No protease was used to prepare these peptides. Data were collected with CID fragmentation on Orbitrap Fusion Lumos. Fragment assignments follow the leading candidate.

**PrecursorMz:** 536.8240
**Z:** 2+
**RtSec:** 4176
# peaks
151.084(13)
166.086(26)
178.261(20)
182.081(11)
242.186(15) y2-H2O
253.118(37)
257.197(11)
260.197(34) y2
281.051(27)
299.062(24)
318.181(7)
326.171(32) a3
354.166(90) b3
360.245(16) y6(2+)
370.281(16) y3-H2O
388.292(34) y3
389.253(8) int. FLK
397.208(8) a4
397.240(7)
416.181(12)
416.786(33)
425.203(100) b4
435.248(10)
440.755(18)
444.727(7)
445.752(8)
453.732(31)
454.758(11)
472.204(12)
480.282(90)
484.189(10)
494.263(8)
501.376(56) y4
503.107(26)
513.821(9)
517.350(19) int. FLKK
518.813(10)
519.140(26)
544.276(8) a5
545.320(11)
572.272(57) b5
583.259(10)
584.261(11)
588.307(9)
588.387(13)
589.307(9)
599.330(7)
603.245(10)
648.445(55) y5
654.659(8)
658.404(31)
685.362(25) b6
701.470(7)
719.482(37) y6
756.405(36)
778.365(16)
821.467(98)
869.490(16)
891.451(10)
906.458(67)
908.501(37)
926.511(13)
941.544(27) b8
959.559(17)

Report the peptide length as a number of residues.
It contains 9 residues.

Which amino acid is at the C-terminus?
Leucine or isoleucine (L/I).

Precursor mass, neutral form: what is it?
The calculation (m/z − 1.00728) × 2 returns 1071.633 Da.

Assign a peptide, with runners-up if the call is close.
[Gln->pyro-Glu]-QLEAFLKKL (very high, 98%)